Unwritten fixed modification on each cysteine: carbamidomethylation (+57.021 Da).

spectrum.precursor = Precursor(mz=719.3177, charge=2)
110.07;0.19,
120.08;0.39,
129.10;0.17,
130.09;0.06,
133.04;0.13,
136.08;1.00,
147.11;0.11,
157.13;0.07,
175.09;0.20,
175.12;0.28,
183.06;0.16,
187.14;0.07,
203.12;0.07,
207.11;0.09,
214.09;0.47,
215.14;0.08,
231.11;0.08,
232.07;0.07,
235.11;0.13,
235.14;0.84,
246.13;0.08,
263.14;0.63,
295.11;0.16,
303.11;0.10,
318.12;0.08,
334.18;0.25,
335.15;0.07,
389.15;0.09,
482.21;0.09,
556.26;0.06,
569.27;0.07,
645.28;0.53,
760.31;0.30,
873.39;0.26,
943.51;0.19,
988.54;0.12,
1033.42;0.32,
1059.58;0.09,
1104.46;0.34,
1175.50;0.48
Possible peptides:
1. VYAACLDYFCR	very high, 99%
PTMs: only the fixed ones | Chemical formula: C64H92N16O18S2 | Theoretical neutral mass: 1436.6217 Da | Precursor error: -0.6 ppm | Intensity explained: 72% | Bonds covered: 9 of 10 | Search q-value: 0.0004
Fragment matches: 136.08 (imm(Y)), 235.14 (a2), 263.14 (b2), 645.28 (y4), 1175.50 (y9), 120.08 (imm(F)), 1104.46 (y8), 1033.42 (y7), 760.31 (y5), 175.12 (y1), 873.39 (y6), 334.18 (b3), 235.11 (int. YA), 133.04 (imm(C(cam))), 303.11 (int. AAC), 482.21 (y3), 207.11 (int. YA-CO), 389.15 (int. CLD), 318.12 (y2-NH3), 232.07 (int. AC), 335.15 (y2)

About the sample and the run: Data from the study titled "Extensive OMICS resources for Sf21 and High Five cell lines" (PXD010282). Species listed for the study: Spodoptera frugiperda and Trichoplusia ni. The sample: strain: Sf21; material: cells; extract: tryptic peptides, high pH reversed-phase prefractionated; method: MaxQuant Andromeda peak list, HCD FTMS. Proteins were proteolysed with trypsin. Note that fragments of known charge are reported as if singly charged.